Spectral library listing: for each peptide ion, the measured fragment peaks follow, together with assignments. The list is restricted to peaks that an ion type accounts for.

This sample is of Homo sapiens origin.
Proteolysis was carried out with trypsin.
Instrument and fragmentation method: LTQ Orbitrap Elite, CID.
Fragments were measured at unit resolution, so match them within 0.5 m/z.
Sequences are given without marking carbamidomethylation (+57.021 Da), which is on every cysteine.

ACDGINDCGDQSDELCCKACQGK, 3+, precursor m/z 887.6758
404.13 4 b4
627.35 9 y10^2+
684.96 9 y11^2+
746.34 4 b7
792.61 5 y13^2+
851.50 5 y7
905.90 4 b16^2+
958.61 27 y16^2+
1015.80 7 y17^2+
1061.36 5 b10-NH3
1062.18 4 b10-NH3 M+1
1073.36 100 y18^2+
1158.36 21 y20^2+
1215.51 32 y21^2+
1583.54 4 y13
Certainty: 0.99